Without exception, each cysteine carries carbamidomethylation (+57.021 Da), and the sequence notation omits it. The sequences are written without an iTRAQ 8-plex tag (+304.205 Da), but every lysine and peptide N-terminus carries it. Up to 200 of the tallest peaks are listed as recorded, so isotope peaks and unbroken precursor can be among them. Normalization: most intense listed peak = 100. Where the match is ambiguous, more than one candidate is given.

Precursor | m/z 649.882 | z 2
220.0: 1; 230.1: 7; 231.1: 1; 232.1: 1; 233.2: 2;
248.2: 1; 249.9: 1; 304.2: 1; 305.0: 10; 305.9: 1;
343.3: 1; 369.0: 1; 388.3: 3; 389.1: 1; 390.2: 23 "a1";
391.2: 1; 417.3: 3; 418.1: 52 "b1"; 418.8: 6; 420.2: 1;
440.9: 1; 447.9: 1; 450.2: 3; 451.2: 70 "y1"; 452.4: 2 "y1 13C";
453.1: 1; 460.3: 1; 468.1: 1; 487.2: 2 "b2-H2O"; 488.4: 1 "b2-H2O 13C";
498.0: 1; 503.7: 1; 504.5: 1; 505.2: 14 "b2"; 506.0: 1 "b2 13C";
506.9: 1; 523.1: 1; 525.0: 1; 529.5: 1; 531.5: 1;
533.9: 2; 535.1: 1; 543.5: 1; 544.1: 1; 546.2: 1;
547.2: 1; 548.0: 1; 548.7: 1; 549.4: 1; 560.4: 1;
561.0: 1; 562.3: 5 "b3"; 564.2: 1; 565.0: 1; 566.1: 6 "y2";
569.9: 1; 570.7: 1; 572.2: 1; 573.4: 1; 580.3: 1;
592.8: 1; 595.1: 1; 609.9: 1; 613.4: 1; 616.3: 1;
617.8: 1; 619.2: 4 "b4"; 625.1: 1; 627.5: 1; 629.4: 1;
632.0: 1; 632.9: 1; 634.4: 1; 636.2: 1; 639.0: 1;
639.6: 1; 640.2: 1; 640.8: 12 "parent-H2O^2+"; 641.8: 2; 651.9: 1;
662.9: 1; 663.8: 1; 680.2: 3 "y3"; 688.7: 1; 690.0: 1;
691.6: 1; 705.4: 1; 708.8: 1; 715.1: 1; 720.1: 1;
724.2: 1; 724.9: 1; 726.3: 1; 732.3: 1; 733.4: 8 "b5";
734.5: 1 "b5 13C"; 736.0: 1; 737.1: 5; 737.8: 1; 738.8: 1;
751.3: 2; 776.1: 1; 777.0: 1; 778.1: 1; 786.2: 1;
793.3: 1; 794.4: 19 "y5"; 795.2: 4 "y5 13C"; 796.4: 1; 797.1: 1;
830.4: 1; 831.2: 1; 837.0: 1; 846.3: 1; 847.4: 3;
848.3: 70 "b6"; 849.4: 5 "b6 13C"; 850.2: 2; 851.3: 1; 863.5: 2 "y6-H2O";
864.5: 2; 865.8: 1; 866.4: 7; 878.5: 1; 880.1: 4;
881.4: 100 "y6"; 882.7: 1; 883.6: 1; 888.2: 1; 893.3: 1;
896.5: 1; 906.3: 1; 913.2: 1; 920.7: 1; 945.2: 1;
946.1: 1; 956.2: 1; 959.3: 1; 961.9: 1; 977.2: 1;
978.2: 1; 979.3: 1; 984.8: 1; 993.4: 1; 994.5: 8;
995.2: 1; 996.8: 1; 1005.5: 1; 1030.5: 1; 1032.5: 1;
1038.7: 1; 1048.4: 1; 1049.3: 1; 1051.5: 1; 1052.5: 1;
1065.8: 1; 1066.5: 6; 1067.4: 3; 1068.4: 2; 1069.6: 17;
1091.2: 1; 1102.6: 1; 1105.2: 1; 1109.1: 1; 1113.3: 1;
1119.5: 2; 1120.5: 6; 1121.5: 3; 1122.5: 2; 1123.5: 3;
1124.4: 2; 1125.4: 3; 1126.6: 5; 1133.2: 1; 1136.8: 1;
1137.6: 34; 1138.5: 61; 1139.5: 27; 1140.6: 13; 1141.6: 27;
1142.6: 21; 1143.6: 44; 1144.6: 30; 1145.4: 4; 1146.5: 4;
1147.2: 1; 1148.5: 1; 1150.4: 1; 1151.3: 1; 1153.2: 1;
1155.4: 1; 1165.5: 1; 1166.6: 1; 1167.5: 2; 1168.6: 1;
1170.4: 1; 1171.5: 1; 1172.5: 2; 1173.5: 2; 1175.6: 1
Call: ISGGNDK 99%
Modified residues: only the fixed ones
Monoisotopic mass: 1297.7451 Da
Intensity explained: 46%
Cleavages seen: 6 of 6
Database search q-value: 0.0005
From protein: Small ribosomal subunit protein eS6A (RPS6A, P0CX37)
Taxon: Saccharomyces cerevisiae
Order not fixed by the main ion series: none

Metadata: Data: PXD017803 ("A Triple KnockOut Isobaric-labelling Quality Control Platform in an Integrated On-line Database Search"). The sample material stems from Saccharomyces cerevisiae. Digestion enzyme: trypsin. Frag. method: CID. Fragments were measured at unit resolution, so match them within 0.5 m/z.